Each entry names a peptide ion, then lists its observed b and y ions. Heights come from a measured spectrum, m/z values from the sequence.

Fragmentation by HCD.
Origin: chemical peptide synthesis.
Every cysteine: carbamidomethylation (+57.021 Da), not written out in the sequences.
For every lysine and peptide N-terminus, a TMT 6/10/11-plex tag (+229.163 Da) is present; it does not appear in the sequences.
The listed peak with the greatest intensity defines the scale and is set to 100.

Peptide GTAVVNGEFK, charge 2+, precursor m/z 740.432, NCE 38
287.192	20	b_1
376.276	47	y_1
388.239	39	b_2
459.276	91	b_3
523.344	50	y_2
558.345	100	b_4
652.387	9	y_3
657.413	44	b_5
709.408	35	y_4
771.456	26	b_6
823.451	48	y_5
828.478	12	b_7
922.520	40	y_6
957.520	29	b_8
1021.588	15	y_7
1092.625	9	y_8
1104.589	10	b_9
1193.673	5	y_9

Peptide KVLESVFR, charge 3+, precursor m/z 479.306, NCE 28
175.119	100	y_1
294.218	50	b_1++
322.187	5	y_2
343.752	32	b_2++
400.294	52	b_3++
421.256	4	y_3
464.815	53	b_4++
557.865	81	b_6++
631.400	53	b_7++
637.330	11	y_5
750.414	11	y_6
849.483	11	y_7

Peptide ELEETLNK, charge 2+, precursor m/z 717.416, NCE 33
359.213	100	b_1
376.276	49	y_1
472.297	43	b_2
490.319	57	y_2
601.339	59	b_3
603.403	34	y_3
704.450	55	y_4
730.382	59	b_4
831.430	42	b_5
833.493	42	y_5
944.514	32	b_6
962.536	35	y_6
1058.557	26	b_7
1075.620	49	y_7

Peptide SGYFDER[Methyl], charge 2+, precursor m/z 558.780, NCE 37
189.135	28	y_1
317.202	6	b_1
318.177	100	y_2
374.224	4	b_2
537.287	10	b_3
684.355	5	b_4
799.382	36	b_5
928.425	3	b_6

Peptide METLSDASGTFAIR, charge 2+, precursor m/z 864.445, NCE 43
175.119	100	y_1
288.203	42	y_2
361.211	68	b_1
490.253	34	b_2
591.301	28	b_3
704.385	14	b_4
791.417	8	b_5
822.447	45	y_8
906.444	36	b_6
977.481	13	b_7
1024.506	10	y_10
1064.513	7	b_8
1222.582	7	b_10
1238.638	7	y_12
1367.680	19	y_13